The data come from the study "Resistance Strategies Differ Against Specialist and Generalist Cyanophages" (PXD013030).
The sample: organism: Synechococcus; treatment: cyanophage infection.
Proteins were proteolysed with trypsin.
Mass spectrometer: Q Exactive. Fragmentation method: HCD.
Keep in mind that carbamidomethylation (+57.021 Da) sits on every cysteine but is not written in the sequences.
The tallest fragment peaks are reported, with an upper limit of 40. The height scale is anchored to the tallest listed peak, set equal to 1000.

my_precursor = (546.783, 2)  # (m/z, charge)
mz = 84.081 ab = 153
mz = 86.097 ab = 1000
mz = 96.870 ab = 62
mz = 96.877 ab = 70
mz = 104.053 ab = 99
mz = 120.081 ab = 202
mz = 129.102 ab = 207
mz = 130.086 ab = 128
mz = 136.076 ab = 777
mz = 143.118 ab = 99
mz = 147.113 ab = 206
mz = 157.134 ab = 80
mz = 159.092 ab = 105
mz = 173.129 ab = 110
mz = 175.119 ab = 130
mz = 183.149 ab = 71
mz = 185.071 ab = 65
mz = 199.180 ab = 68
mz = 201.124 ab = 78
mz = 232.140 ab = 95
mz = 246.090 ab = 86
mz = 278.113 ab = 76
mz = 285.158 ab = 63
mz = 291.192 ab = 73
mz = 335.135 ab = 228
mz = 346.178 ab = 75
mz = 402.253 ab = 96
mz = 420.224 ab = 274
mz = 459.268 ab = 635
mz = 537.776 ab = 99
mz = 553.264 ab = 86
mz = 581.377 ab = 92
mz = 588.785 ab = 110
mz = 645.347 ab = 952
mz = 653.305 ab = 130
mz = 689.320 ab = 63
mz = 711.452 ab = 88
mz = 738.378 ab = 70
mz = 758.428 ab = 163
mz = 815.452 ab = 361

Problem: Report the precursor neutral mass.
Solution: Take the m/z, subtract 1.00728, multiply what remains by 2, and you get 1091.551 Da.

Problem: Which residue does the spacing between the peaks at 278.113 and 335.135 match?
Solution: The match is glycine (G): gap 57.022, residue mass 57.021.

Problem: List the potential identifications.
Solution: GGYGLWGGIGR
ID confidence: 0.99

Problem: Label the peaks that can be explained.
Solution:
86.097 immonium L/I
136.076 immonium Y
159.092 immonium W
175.119 y1
232.140 y2
278.113 b3
285.158 GGIG internal
335.135 b4
459.268 y5
537.776 p-H2O++
645.347 y6
758.428 y7
815.452 y8

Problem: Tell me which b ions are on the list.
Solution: b3 and b4.